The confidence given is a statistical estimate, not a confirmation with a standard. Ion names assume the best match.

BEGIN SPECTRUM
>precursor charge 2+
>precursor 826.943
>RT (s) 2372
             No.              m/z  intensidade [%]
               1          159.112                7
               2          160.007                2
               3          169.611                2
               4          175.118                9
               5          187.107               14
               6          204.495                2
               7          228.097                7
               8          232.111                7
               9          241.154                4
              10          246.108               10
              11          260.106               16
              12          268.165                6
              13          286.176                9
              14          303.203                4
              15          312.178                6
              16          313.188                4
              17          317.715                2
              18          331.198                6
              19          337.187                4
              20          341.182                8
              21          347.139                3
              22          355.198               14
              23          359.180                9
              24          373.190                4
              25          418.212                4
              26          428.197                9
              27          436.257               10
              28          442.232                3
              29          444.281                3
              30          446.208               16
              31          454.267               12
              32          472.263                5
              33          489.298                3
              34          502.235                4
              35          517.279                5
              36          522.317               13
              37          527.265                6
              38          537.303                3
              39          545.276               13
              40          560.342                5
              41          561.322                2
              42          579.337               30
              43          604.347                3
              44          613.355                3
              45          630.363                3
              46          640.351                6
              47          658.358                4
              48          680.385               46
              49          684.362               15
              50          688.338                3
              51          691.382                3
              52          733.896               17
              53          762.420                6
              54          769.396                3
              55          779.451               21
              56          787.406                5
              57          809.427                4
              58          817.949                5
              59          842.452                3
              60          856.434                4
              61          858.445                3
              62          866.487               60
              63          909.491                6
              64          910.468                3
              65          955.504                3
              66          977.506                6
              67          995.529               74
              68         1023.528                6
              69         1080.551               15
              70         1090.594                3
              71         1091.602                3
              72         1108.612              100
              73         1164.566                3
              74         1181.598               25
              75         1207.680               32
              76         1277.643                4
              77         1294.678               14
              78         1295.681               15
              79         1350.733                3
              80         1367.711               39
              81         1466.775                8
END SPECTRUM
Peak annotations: 175.118 y1 +R, 312.178 y2 +H, 522.317 y4 +PL, 579.337 y5 +G, 680.385 y6 +T, 779.451 y7 +V, 866.487 y8 +S, 995.529 y9 +E, 1108.612 y10 +L, 1207.680 y11 +V, 604.347 y11^2+, 1367.711 y12 +C[+57.0215], 684.362 y12^2+, 1466.775 y13 +V, 733.896 y13^2+, 187.107 b2 +SV, 286.176 b3 +V, 446.208 b4 +C[+57.0215], 545.276 b5 +V, 658.358 b6 +L, 787.406 b7 +E, 762.420 y7-17, 977.506 y9-18, 1090.594 y10-18, 268.165 b3-18, 428.197 b4-18, 527.265 b5-18, 640.351 b6-18, 769.396 b7-18, 856.434 b8-18, 955.504 b9-18, 159.112 a2, 418.212 a4, 517.279 a5, 630.363 a6, 817.949 precursor-18^2+, 232.111 int(VC[+57.0215]-28), 260.106 int(VC[+57.0215]), 355.198 int(VTGP), 373.190 int(C[+57.0215]VL), 472.263 int(VC[+57.0215]VL), 502.235 int(C[+57.0215]VLE), 1091.602 y10-18 M+1
Top hit: SVVC[+57.0215]VLESVTGPLHR (prob. 99%)
PTMs: carbamidomethylation on C4
Calculated mass: 1651.8716 Da
Bond coverage: 12 of 14
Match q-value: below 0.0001
From protein: Septum formation-related domain-containing protein (FEAC_27440, A0A0D8FRB0)
Location: 141-155
Organism: Ferrimicrobium acidiphilum
Precursor neutral mass: 1651.871 Da
Order not fixed by the main ion series: S1-V2, P12-L13
Apparently also in the isolation window: TGSILTGNFAMATQIK (2+), giving 246.108 b3, 560.342 y5, 691.382 y6, 909.491 y8, 1023.528 y9, 1080.551 y10, 1164.566 b12, 1181.598 y11, 1294.678 y12

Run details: Taxon: Ferrimicrobium acidiphilum DSM 19497. Proteolysis was carried out with trypsin. Mass spectrometer: Orbitrap Fusion. Fragmentation method: HCD.